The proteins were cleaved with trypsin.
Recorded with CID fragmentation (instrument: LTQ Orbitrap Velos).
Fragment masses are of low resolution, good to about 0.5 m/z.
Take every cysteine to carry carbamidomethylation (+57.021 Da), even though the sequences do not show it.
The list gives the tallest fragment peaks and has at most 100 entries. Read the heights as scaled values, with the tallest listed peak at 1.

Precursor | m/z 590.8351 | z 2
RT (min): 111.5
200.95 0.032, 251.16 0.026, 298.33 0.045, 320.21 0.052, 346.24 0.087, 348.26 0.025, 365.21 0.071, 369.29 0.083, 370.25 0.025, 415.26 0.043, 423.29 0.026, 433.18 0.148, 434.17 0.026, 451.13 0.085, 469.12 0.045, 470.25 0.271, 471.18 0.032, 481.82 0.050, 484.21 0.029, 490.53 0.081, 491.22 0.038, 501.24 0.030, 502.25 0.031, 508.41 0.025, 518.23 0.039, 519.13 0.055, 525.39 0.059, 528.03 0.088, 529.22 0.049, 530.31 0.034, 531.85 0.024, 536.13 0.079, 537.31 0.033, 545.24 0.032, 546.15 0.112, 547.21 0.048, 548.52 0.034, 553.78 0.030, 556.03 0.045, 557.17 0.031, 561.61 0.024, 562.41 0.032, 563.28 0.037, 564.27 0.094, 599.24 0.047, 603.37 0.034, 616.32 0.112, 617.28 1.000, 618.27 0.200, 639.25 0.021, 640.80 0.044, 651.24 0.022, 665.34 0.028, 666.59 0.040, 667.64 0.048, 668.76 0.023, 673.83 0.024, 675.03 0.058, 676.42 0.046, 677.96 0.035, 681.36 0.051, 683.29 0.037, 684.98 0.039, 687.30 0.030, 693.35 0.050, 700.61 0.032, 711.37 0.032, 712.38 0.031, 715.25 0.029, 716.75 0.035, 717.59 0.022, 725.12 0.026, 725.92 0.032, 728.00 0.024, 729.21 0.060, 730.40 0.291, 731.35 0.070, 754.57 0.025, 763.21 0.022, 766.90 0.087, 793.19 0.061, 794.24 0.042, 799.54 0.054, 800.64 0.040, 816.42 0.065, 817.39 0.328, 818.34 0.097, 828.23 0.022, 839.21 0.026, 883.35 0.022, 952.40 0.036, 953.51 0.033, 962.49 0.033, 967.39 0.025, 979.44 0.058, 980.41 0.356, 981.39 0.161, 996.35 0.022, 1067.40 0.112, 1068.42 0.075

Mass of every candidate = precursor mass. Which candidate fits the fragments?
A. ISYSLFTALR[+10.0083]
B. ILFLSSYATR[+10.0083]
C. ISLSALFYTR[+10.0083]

Choice A (ISYSLFTALR[+10.0083]). Compare the matched b and y ions: 15 for A, 2 for B and 6 for C.

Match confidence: very strong, 99%
Ions assigned: b3-H2O (346.24) | y3 (369.29) | y3 isotope (370.25) | b4-H2O (433.18) | b4-H2O isotope (434.17) | b4 (451.13) | y4 (470.25) | y4 isotope (471.18) | b5-H2O (546.15) | b5-H2O isotope (547.21) | b5 (564.27) | y5-H2O (599.24) | y5 (617.28) | y5 isotope (618.27) | b6-H2O (693.35) | b6 (711.37) | y6 (730.40) | y6 isotope (731.35) | y7 (817.39) | y7 isotope (818.34) | b8 (883.35) | y8-H2O (962.49) | y8 (980.41) | y8 isotope (981.39) | y9 (1067.40) | y9 isotope (1068.42)